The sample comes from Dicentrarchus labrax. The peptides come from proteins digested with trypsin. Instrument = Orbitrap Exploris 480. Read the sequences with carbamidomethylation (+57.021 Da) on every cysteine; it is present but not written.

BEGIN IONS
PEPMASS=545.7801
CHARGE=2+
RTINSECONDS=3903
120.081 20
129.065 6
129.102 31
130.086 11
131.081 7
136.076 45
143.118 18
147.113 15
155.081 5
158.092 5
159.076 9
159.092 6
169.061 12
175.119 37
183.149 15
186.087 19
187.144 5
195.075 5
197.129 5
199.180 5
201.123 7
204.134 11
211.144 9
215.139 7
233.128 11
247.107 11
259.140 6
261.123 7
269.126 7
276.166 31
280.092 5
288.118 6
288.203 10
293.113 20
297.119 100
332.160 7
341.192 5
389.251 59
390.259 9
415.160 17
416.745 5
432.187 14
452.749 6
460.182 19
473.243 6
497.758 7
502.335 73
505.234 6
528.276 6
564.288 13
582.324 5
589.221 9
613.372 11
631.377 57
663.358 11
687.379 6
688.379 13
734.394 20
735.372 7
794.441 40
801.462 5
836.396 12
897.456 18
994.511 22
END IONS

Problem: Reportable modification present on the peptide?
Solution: Yes, it carries cyclisation to pyroglutamate on the N-terminus.

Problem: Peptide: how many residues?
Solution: It has 9 residues.

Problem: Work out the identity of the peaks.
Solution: imm(Y) at 136.076, y1-NH3 at 158.092, b2 at 169.061, y1 at 175.119, int. GQ at 186.087, int. LT-CO at 187.144, int. LT-H2O at 197.129, int. LT at 215.139, y2-NH3 at 259.140, a3 at 269.126, y2 at 276.166, b3-NH3 at 280.092, int. YE at 293.113, b3 at 297.119, y3 at 389.251, a4 at 432.187, y7-H2O(2+) at 452.749, b4 at 460.182, y4 at 502.335, b5 at 589.221, y5-H2O at 613.372, y5 at 631.377, y6 at 794.441

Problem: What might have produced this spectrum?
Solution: (pyro)-QGQYEILTR
Confidence in the match: 99%